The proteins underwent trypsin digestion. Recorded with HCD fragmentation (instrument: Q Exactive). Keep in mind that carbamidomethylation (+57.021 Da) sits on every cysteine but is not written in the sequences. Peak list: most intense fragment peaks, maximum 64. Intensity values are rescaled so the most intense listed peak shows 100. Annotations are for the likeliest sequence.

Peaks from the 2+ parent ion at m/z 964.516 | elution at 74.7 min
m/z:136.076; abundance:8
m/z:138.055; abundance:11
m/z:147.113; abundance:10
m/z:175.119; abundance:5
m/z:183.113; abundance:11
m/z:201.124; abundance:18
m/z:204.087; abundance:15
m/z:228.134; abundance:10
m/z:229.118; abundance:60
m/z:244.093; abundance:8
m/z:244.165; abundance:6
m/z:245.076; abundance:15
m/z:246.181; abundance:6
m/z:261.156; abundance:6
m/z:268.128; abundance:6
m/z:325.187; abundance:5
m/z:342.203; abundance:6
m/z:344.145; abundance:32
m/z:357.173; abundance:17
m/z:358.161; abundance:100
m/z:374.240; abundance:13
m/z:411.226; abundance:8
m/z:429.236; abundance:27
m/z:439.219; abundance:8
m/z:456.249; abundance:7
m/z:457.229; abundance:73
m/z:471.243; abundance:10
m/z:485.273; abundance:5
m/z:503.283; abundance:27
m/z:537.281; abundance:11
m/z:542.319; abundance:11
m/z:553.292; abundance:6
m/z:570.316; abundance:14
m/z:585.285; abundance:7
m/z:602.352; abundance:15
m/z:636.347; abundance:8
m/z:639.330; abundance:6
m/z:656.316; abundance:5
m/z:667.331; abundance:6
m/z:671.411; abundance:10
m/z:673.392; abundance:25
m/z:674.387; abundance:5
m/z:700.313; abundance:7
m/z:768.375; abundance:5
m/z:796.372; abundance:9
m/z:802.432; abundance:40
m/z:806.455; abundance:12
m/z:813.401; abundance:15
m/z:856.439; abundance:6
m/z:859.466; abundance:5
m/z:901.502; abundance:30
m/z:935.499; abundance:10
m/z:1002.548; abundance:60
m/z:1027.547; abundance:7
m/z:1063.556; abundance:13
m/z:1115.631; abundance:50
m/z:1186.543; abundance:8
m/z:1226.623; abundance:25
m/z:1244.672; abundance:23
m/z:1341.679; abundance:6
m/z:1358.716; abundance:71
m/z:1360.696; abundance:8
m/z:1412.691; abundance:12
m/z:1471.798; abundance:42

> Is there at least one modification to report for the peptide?
No, none to report.

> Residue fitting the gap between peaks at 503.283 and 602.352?
Spacing 99.069 -> valine (V), residue mass 99.068.

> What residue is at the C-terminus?
K = lysine.

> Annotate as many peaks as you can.
147.113 is y_1; 201.124 is a_2; 228.134 is int IN; 229.118 is b_2; 244.093 is int NE; 245.076 is int DE; 246.181 is y_2; 342.203 is int EVI; 344.145 is int DEV; 358.161 is b_3; 374.240 is y_3; 429.236 is a_4; 439.219 is b_4-H2O; 456.249 is int EVIN; 457.229 is b_4; 485.273 is y_4-H2O; 503.283 is y_4; 542.319 is a_5; 570.316 is b_5; 602.352 is y_5; 667.331 is b_6-NH3; 673.392 is y_6; 796.372 is b_7-NH3; 802.432 is y_7; 813.401 is b_7; 901.502 is y_8; 1002.548 is y_9; 1115.631 is y_10; 1244.672 is y_11; 1341.679 is y_12-NH3; 1358.716 is y_12; 1471.798 is y_13

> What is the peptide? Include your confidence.
1) LDEVINELTVEAVEQVK: 99%

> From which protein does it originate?
Myosin light chain kinase, smooth muscle (PSYICH_LOCUS3362, A0A9P0G9M1), residues 6197 to 6213.

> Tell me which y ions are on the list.
y1, y2, y3, y4, y5, y6, y7, y8, y9, y10, y11, y12 and y13.